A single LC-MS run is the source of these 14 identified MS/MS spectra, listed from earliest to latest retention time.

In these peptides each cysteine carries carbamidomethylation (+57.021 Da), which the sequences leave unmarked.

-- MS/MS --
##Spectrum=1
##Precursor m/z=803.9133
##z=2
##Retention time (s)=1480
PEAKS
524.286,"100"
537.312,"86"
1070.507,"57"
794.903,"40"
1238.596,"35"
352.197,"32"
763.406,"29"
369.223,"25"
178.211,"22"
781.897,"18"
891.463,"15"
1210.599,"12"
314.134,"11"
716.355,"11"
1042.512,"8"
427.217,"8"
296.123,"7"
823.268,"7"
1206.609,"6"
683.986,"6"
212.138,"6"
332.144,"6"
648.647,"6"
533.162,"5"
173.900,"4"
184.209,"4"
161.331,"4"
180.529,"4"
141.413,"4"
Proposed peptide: [Acetyl]-STTLDRQPEPAPPR
Assignment confidence: 0.90
Close rivals: n/a
Mods: acetylation on the N-terminus | Formula: C68H111N21O24 | Theoretical neutral mass: 1605.8111 Da | Matched intensity: 82% | From protein: Aerobic C4-dicarboxylate transport protein (MSMEG_5302, A0R310) | Location: 2-15 | Stretches of unproven order: S1-T3, L4-D5, P8-E9, P10-A11, P12-R14
Identified fragments:
b3-H2O+	314.134
b3+	332.144
y3-NH3+	352.197
y3+	369.223
b4-H2O+	427.217
y9++	524.286
y5+	537.312
b6+	716.355
y7+	763.406
parent-H2O++	794.903
y8+	891.463
a9+	1042.512
b9+	1070.507
a11+	1210.599
b11+	1238.596

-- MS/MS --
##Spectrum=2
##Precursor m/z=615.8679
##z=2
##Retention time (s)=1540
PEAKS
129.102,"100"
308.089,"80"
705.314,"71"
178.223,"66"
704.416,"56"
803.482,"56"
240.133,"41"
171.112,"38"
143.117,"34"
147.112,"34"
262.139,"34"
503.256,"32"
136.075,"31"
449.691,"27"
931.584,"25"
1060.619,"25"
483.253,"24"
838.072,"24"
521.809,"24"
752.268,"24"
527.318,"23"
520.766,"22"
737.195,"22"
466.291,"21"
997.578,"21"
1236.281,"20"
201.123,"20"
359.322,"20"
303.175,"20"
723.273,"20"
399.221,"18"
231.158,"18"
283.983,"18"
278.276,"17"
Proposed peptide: AVEKVTETLLK
Assignment confidence: 0.99
Close rivals: n/a
Mods: none | Formula: C55H99N13O18 | Theoretical neutral mass: 1229.7231 Da | Matched intensity: 39% | From protein: Chaperonin GroEL 2 (groEL2, A0QQU5) | Location: 122-132 | Stretches of unproven order: A1-V2, T6-L10
Identified fragments:
y1-H2O+	129.102
a2+	143.117
y1+	147.112
b2+	171.112
y8++	466.291
y9-H2O++	521.809
b5+	527.318
y6+	704.416
y7+	803.482
y8+	931.584
y9+	1060.619

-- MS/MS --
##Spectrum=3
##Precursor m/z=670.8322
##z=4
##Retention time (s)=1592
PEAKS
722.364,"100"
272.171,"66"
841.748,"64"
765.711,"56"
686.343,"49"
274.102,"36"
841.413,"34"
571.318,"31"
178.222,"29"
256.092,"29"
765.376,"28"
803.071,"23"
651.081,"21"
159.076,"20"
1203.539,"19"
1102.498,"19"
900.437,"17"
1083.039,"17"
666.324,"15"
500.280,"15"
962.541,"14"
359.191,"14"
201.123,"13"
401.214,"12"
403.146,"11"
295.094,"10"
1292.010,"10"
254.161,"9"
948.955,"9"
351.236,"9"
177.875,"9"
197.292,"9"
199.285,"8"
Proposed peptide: ASDLEPTRPAPVDKTSDDVDAVEPR
Assignment confidence: 0.99
Close rivals: n/a
Mods: none | Formula: C112H182N32O44 | Theoretical neutral mass: 2679.2988 Da | Matched intensity: 80% | From protein: Uncharacterized protein (MSMEI_1224, I7F7Y9) | Location: 2-26 | Stretches of unproven order: A1-S2, P6-D13, S16-D17, D18-V19, P24-R25
Identified fragments:
b2+	159.076
y2-H2O+	254.161
b3-H2O+	256.092
y2+	272.171
b3+	274.102
y3+	401.214
y4+	500.280
y5+	571.318
y12++	666.324
y6+	686.343
y20+++	722.364
y21+++	765.376
y21+++ 13C	765.711
y22+++	803.071
y23+++	841.413
y23+++ 13C	841.748
y8+	900.437
y20++	1083.039
y10+	1102.498
y11+	1203.539

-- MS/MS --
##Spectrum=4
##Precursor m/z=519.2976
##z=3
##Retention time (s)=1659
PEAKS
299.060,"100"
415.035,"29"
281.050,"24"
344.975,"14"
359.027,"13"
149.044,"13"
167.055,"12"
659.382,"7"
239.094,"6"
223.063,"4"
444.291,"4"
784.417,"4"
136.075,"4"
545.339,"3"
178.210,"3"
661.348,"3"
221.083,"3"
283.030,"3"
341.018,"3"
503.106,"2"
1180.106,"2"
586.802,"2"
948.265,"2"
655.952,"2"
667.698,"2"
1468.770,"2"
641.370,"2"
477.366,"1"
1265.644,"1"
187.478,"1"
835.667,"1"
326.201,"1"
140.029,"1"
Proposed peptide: IKEEVGAGINTGIVR
Assignment confidence: 0.90
Close rivals: n/a
Mods: none | Formula: C67H118N20O22 | Theoretical neutral mass: 1554.8730 Da | Matched intensity: 7% | From protein: Mmpl4b (mmpL4b, A0QPF7) | Location: 858-872 | Stretches of unproven order: I1-G8, G12-R15
Identified fragments:
y4+	444.291
y5+	545.339
y6-H2O+	641.370
y6+	659.382
b8+	784.417

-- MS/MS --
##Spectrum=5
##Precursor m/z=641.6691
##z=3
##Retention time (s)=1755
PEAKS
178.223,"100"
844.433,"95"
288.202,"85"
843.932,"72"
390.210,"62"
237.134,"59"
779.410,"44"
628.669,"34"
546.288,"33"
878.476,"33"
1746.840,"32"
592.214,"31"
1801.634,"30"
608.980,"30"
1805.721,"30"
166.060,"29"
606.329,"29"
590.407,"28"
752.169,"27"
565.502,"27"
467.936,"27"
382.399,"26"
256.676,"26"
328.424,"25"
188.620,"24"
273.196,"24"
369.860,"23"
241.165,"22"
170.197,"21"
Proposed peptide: VHASRLDVPDVETTDIR
Assignment confidence: 0.90
Close rivals: n/a
Mods: none | Formula: C81H135N25O29 | Theoretical neutral mass: 1921.9858 Da | Matched intensity: 40% | Stretches of unproven order: V1-H2, A3-D7, P9-D15, I16-R17
Identified fragments:
b2+	237.134
y2+	288.202
b7++	390.210
b7+	779.410
y15++	843.932
y15++ 13C	844.433
b8+	878.476

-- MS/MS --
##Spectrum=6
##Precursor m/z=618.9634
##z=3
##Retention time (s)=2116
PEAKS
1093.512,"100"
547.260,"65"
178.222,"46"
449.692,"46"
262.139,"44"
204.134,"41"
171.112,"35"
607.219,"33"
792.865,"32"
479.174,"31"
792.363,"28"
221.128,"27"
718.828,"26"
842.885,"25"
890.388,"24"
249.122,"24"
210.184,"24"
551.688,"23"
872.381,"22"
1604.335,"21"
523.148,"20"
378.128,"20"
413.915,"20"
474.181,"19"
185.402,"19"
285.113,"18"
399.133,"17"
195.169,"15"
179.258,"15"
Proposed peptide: VATFDDIPAEYKDADGK
Assignment confidence: 0.90
Close rivals: n/a
Mods: none | Formula: C82H123N19O30 | Theoretical neutral mass: 1853.8683 Da | Matched intensity: 46% | From protein: ABC Polyamine/Opine/Phosphonate transporter, periplasmic ligand binding protein (MSMEG_6524, A0R6E9) | Location: 148-164 | Stretches of unproven order: V1-A2, D5-I7, P8-D15, G16-K17
Identified fragments:
b2+	171.112
y2+	204.134
internal FDD	378.128
internal TFDD	479.174
y10++	547.260
y13++	718.828
y14++	792.363
y14++ 13C	792.865
y15++	842.885
y10+	1093.512

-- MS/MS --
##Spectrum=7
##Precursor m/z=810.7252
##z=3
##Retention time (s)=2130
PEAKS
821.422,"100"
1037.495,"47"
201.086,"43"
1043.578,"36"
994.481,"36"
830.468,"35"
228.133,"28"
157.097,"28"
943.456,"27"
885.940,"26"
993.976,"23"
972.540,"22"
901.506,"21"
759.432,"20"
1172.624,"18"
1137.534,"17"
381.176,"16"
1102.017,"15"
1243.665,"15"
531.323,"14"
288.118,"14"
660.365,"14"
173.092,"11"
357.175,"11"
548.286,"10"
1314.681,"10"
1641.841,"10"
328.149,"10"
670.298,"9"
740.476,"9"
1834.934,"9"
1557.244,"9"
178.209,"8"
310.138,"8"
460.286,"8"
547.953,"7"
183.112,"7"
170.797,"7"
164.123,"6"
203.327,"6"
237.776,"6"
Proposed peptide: GVAESTDEPETAAEAAAAVEAGGKAK
Assignment confidence: 0.99
Close rivals: n/a
Mods: none | Formula: C100H164N28O42 | Theoretical neutral mass: 2429.1558 Da | Matched intensity: 85% | From protein: Protein translocase subunit SecE (secE, I7G5B1) | Location: 45-70 | Stretches of unproven order: G1-V2, P9-A12, G22-K26
Identified fragments:
b2+	157.097
internal TA	173.092
internal AE	201.086
b3+	228.133
internal AES	288.118
internal PET-H2O	310.138
internal PET	328.149
b4+	357.175
y5+	460.286
y6+	531.323
y7+	660.365
y8+	759.432
y18++	821.422
y9+	830.468
y19++	885.940
y10+	901.506
y20++	943.456
y11+	972.540
y21++	993.976
y21++ 13C	994.481
y22++	1037.495
y12+	1043.578
y23++	1102.017
y24++	1137.534
y13+	1172.624
y14+	1243.665
y18+	1641.841

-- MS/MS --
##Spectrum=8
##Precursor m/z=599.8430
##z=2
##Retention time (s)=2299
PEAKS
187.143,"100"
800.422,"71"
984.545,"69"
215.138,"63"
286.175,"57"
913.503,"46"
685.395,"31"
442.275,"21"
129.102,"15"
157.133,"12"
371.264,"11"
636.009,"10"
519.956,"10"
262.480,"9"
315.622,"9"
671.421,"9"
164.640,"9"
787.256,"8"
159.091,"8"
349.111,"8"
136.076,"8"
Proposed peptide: TLAIDSGVGPIR
Assignment confidence: 0.90
Close rivals: n/a
Mods: none | Formula: C52H91N15O17 | Theoretical neutral mass: 1197.6717 Da | Matched intensity: 78% | From protein: ESX-1 secretion system ATPase EccB1 (eccB1, A0QNJ0) | Location: 173-184 | Stretches of unproven order: T1-L2, S6-V8, G9-R12
Identified fragments:
a2+	187.143
b2+	215.138
b3+	286.175
y4+	442.275
y7+	685.395
y8+	800.422
y9+	913.503
y10+	984.545

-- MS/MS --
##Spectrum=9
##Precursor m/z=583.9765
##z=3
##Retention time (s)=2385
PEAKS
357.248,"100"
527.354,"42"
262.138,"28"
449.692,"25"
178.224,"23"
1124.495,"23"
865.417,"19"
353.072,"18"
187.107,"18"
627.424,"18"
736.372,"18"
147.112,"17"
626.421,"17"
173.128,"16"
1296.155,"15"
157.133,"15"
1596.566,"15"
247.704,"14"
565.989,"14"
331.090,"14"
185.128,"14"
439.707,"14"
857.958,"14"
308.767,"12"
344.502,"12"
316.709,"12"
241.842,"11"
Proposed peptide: ALVHEWEGSDVAVPLK
Assignment confidence: 0.90
Close rivals: n/a
Mods: none | Formula: C80H124N20O24 | Theoretical neutral mass: 1748.9097 Da | Matched intensity: 47% | From protein: Amino acid permease (MSMEG_2772, A0QW15) | Location: 552-567 | Stretches of unproven order: A1-L2, V3-W6, G8-D10, A12-V13, P14-L15
Identified fragments:
y1+	147.112
a2+	157.133
b2+	185.128
y3+	357.248
y5+	527.354
y6+	626.421
b6+	736.372
b7+	865.417
b10+	1124.495

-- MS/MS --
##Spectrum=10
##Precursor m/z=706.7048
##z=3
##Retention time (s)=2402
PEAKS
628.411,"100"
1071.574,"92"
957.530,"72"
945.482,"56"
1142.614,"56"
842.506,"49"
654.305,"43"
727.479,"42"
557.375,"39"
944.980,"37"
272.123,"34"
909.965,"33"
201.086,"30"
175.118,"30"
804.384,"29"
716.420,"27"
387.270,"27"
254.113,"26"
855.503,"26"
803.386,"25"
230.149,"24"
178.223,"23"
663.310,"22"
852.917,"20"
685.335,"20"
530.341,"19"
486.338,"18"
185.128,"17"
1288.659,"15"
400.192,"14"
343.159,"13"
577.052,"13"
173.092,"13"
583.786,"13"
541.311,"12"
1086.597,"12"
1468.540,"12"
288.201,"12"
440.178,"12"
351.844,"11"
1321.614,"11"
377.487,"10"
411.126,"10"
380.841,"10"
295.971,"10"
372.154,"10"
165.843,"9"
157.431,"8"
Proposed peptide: TKALVADMSDQEIWNLKR
Assignment confidence: 0.90
Close rivals: n/a
Mods: none | Formula: C92H152N26O29S | Theoretical neutral mass: 2117.0939 Da | Matched intensity: 21% | From protein: Pyruvate dehydrogenase E1 component (aceE, A0R0B0) | Location: 374-391 | Stretches of unproven order: T1-K2, A3-L4, A6-M8, S9-D10, Q11-I13, N15-K17
Identified fragments:
y1+	175.118
b2+	230.149
y4+	530.341
y5+	716.420
y13++	803.386
y14++	852.917
y16++	944.980
y16++ 13C	945.482
y8+	1086.597
y10+	1288.659

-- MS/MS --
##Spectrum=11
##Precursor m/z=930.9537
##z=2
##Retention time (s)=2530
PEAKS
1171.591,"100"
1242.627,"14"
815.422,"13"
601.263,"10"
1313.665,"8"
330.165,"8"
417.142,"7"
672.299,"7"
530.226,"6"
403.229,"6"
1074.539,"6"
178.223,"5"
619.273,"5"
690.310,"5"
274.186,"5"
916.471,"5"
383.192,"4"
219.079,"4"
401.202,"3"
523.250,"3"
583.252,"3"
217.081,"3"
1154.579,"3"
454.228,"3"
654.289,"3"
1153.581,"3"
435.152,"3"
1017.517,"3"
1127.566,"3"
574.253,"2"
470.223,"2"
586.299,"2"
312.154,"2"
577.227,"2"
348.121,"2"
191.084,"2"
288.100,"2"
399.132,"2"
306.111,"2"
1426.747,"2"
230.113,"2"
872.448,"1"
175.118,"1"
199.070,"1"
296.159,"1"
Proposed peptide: SMSELAAPGTTPSLDEVR
Assignment confidence: 0.99
Close rivals: n/a
Mods: none | Formula: C77H129N21O30S | Theoretical neutral mass: 1859.8935 Da | Matched intensity: 88% | From protein: 35 kDa protein (MSMEG_2695, A0QVU2) | Location: 173-190 | Stretches of unproven order: S1-M2, P12-D15
Identified fragments:
y1+	175.118
a2+	191.084
internal SE-H2O	199.070
internal SE	217.081
b2+	219.079
y2+	274.186
b3-H2O+	288.100
b3+	306.111
internal SEL-H2O	312.154
internal SEL	330.165
internal MSE	348.121
internal SELA	401.202
y3+	403.229
b4-H2O+	417.142
b4+	435.152
internal PGTTP	454.228
b5-H2O+	530.226
y11++	586.299
b6-H2O+	601.263
b6+	619.273
b7-H2O+	672.299
b7+	690.310
y7+	815.422
y8+	916.471
y9+	1017.517
y10+	1074.539
y11-H2O+	1153.581
y11-H2O+ 13C	1154.579
y11+	1171.591
y12+	1242.627
y13+	1313.665
y14+	1426.747

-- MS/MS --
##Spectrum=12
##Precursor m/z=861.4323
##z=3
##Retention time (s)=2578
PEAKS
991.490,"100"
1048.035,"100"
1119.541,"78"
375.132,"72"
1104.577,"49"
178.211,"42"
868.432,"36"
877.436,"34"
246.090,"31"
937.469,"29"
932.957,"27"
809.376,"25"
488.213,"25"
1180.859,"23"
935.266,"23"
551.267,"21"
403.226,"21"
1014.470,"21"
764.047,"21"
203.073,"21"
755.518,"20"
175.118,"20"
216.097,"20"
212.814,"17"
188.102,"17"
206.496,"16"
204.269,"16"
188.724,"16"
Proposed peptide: MNELLTQQLTDETKKGYADLDR
Assignment confidence: 0.90
Close rivals: n/a
Mods: none | Formula: C109H180N30O40S | Theoretical neutral mass: 2581.2694 Da | Matched intensity: 54% | From protein: Extracellular solute-binding protein, family protein 5, putative (MSMEG_0643, A0QQ65) | Location: 485-506 | Stretches of unproven order: M1-N2, T6-K14, G16-D19, L20-D21
Identified fragments:
y1+	175.118
b2+	246.090
b3+	375.132
y3+	403.226
b4+	488.213
y7+	809.376
y15-NH3++	868.432
y8+	937.469
y17++	991.490
y18++	1048.035
y19++	1104.577

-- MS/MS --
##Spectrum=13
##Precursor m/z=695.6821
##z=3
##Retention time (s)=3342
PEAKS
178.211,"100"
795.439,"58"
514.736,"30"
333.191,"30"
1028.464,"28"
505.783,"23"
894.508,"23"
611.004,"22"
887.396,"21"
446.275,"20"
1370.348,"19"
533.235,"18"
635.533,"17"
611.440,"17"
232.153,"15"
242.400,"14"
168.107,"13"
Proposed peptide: KPTSDPMEAAYVSVYLWK
Assignment confidence: 0.90
Close rivals: n/a
Mods: none | Formula: C97H145N21O28S | Theoretical neutral mass: 2084.0289 Da | Matched intensity: 40% | From protein: Extracellular ligand-binding receptor (MSMEI_2907, I7G843) | Location: 324-341 | Stretches of unproven order: K1-A10, S13-Y15, W17-K18
Identified fragments:
y2+	333.191
y3+	446.275
b10++	514.736
y6+	795.439
y7+	894.508
b10+	1028.464

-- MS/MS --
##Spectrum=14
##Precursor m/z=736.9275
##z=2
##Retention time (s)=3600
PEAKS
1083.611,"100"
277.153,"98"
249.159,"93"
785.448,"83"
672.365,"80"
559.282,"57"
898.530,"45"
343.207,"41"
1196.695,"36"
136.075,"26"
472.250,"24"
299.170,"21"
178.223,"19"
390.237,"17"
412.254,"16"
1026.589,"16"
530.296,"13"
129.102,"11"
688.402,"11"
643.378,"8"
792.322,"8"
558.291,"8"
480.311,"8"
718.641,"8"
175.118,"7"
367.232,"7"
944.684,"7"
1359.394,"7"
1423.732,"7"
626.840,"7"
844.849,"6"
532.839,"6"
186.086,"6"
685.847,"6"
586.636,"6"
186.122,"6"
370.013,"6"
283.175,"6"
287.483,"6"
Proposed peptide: YLIGQLLLSEPAR
Assignment confidence: 0.99
Close rivals: n/a
Mods: none | Formula: C68H113N17O19 | Theoretical neutral mass: 1471.8399 Da | Matched intensity: 83% | From protein: Probable malate:quinone oxidoreductase (mqo, A0QVL2) | Location: 364-376 | Stretches of unproven order: Y1-L2, P11-A12
Identified fragments:
immonium Y	136.075
y1+	175.118
internal GQ	186.086
a2+	249.159
b2+	277.153
internal IGQ	299.170
y3+	343.207
b3+	390.237
internal LIGQ	412.254
y4+	472.250
b5-NH3+	558.291
y5+	559.282
y6+	672.365
b6+	688.402
y7+	785.448
y8+	898.530
y9+	1026.589
y10+	1083.611
y11+	1196.695

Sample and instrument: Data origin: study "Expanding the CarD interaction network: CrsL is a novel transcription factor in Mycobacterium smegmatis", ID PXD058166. The sample comes from Mycolicibacterium smegmatis. FLAG pull-downs were used to find interaction partners of the essential transcription factor CarD and of ApeB in Mycobacterium smegmatis. Eluates from CarD-FLAG, ApeB-FLAG and untagged wild-type strains were analysed at exponential and stationary growth phase, one run each. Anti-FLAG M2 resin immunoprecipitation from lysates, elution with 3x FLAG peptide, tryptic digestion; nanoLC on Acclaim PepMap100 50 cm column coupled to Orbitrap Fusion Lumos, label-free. Experimental condition: material: cells; genotype: wild type (untagged); time: stationary phase (24 h); medium: Middlebrook 7H9 with 0.2% glycerol and 0.05% Tween 80; extract: anti-FLAG immunoprecipitation eluate. The peptides result from digestion with trypsin. Fragmentation by HCD; spectra measured on Orbitrap Fusion Lumos.